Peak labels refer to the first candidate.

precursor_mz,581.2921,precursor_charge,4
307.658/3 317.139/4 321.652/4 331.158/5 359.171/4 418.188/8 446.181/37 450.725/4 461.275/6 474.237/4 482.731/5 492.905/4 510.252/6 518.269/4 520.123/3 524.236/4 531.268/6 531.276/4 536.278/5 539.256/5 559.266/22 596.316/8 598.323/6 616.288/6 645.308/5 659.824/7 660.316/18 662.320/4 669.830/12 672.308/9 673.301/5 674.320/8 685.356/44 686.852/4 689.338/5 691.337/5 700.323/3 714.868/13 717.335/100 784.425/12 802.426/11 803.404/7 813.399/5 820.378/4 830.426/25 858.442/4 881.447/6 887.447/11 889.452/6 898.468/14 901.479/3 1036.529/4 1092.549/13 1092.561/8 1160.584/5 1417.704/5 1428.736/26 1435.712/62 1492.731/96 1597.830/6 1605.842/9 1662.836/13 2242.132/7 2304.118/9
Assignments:
- y4, 461.28
- y5 +H, 598.32
- y6 +S, 685.36
- y7 +V, 784.43
- y8 +N, 898.47
- y9++ +H, 518.27
- y10 +G, 1092.55
- y11++ +V, 596.32
- y12++ +M(ox), 669.83
- y13 +P, 1435.71
- y14 +G, 1492.73
- y15 +I, 1605.84
- y15++, 803.40
- y16 +G, 1662.84
- b2 +RC(cam), 317.14
- b3 +E, 446.18
- b4 +L, 559.27
- b5 +T, 660.32
- b6 +G, 717.34
- b6++, 359.17
- b7 +I, 830.43
- b8 +G, 887.45
- y8-NH3, 881.45
- y13-H2O, 1417.70
- y14-CH4SO, 1428.74
- b5-H2O++, 321.65
- b7-NH3, 813.40
- a3, 418.19
- a4, 531.27
- a6, 689.34
- a7, 802.43
Peptide call: RC(cam)ELTGIGPM(ox)VGHNVSHSNIK (99%)
PTMs: carbamidomethylation on C2 and oxidation on M10; Monoisotopic mass: 2321.1369 Da; Precursor mass error: +1.0 ppm; Explained intensity: 77%; Bond coverage: 16 of 20; Organism: Caulobacter vibrioides; Observed mass: 2321.139 Da

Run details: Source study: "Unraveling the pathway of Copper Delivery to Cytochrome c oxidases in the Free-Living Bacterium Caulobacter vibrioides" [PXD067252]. The sample comes from Caulobacter vibrioides NA1000. The proteins were cleaved with trypsin. The mass spectrometer used for acquisition was timsTOF Pro.